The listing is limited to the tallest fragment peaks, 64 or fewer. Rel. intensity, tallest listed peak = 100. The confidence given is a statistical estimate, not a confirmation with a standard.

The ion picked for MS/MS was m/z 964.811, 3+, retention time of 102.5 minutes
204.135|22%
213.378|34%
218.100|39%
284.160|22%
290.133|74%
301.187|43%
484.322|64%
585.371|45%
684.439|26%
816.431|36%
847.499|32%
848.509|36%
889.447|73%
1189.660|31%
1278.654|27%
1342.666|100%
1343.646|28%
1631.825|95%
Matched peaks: 204.14 (y2 +GK), 301.19 (y3 +P), 889.45 (y9), 1342.67 (y13), 284.16 (y3-NH3), 290.13 (a2)
Likeliest peptide: WMGSGPNTGLGELHIPDLQPGSSIM[+15.9949]PGK 0.60
Measured neutral mass: 2891.411 Da
Likely co-fragmented peptide: LALPTENDNLYVTPLVR, charge 2, m/z 964.53; its peaks: 484.32 (y4), 585.37 (y5), 684.44 (y6), 847.50 (y7), 1189.66 (y10)

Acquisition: The sample was obtained from Microbacterium sp. Proteins separated briefly by SDS-PAGE, excised as polyacrylamide bands, trypsin-digested; peptides analysed by nanoLC-MS/MS on a Q Exactive HF with a 180-min gradient. Conditions of this sample: strain: Viu2A. Digestion: trypsin. Tandem mass spectra were obtained on Q Exactive HF.